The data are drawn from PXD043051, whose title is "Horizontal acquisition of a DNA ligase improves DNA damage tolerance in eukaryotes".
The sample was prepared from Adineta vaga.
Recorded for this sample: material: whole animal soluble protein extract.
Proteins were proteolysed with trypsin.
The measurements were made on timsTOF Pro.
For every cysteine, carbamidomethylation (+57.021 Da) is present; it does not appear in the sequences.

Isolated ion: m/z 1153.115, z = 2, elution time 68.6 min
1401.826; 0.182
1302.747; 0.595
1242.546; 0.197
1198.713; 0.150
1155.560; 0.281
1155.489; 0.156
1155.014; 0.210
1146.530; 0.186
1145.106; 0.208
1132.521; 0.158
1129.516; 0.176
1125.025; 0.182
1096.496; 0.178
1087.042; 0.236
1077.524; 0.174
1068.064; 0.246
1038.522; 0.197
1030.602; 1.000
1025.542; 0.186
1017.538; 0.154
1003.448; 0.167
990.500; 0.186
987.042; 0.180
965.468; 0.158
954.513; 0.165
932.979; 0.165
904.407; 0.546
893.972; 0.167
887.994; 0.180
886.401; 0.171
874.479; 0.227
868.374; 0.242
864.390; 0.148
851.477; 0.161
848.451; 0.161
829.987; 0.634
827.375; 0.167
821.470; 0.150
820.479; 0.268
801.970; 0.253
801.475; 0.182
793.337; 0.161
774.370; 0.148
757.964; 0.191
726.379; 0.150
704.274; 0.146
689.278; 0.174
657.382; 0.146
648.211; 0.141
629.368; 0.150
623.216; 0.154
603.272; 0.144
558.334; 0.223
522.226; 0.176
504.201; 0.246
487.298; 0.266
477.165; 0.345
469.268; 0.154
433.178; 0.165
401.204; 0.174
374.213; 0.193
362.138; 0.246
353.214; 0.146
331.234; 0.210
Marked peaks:
374.213 y(3)
487.298 y(4)
558.334 y(5)
820.479 y(7)
1030.602 y(9)
1302.747 y(12)
1401.826 y(13)
757.964 y(14)++
801.475 y(15)++
829.987 y(16)++
1017.538 y(19)++
1068.064 y(20)++
401.204 b(4)
904.407 b(9)
821.470 y(16)-NH3++
886.401 b(9)-H2O
1129.516 b(12)-H2O
362.138 TEM internal
477.165 TEMN(deam) internal
801.970 y(15)++ M+1
Proposed sequence: AVTEMN(deam)GSIVGSKPLYVALAQR
Match probability: 0.98
Not ruled out: n/a
Modified residues: deamidation on N6
Molecular formula: C101H169N27O32S
Calculated mass: 2304.2148 Da
Intensity explained: 44%
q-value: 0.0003
Precursor neutral mass: 2304.215 Da
Order not shown by the fragments: A1-V2, M5-N6, G11-K13, P14-L15, Y16-V17, A20-R22